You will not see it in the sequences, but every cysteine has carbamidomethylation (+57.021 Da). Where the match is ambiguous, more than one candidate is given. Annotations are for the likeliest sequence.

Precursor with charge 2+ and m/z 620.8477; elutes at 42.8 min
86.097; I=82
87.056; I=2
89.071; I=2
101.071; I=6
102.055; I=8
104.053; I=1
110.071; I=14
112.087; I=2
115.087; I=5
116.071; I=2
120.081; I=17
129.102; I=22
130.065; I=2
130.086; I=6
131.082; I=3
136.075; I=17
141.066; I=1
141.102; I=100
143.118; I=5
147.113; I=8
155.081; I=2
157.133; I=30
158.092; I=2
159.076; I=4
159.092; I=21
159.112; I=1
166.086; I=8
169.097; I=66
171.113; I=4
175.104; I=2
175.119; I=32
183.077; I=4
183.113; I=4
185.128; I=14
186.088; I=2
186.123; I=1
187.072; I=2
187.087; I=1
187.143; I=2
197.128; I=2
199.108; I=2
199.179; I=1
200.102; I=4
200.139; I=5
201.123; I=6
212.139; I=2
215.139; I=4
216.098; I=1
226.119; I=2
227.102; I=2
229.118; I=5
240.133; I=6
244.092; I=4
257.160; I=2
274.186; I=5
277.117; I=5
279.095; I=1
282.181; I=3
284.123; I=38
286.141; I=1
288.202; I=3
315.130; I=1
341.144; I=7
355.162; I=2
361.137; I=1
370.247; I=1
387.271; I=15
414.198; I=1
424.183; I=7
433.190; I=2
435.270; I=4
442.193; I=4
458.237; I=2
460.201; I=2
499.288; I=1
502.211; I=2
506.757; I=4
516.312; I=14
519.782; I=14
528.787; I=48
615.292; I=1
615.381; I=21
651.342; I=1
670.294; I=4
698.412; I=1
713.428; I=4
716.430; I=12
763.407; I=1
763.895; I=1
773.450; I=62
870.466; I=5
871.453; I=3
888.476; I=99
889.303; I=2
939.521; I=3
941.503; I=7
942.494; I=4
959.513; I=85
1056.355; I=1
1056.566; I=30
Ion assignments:
86.097 Imm-L/I
102.055 Imm-E
112.087 Imm-R-NH3
131.082 internal GT-CO
141.066 internal GT-H2O
141.102 internal AP-CO
157.133 a2
158.092 y1-NH3
159.076 internal GT
169.097 internal AP
175.119 y1
183.113 internal TV-H2O
185.128 b2
187.072 internal AD
201.123 internal TV
229.118 internal VE
240.133 internal APA
244.092 internal ADG
257.160 y2-NH3
274.186 y2
282.181 b3
284.123 internal PAD
341.144 internal PADG
355.162 internal APAD
370.247 y3-NH3
387.271 y3
442.193 internal PADGT
499.288 y4-NH3
516.312 y4
519.782 y10-H2O++
528.787 y10++
615.381 y5
698.412 y6-H2O
716.430 y6
773.450 y7
870.466 y8-H2O
871.453 y8-NH3
888.476 y8
941.503 y9-H2O
942.494 y9-NH3
959.513 y9
1056.566 y10
Best hit: LAPADGTVELVR
Certainty: very high
Not ruled out: nothing close
Modifications: none
Calculated monoisotopic mass: 1239.6823 Da
Protein match: Thymidine phosphorylase (TYMP, P19971)
Protein positions: 382-393
Taxon: Homo sapiens
Neutral mass: 1239.681 Da

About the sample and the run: Sample origin: Homo sapiens. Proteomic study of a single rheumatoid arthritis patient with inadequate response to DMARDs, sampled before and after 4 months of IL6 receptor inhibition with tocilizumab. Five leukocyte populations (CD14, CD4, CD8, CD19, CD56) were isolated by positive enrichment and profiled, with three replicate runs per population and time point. Experimental condition: clinical group: rheumatoid arthritis; material: CD14+ monocytes; treatment: tocilizumab; time: 4 months; method: LC-MS/MS Q Exactive. The experiment used HCD for fragmentation.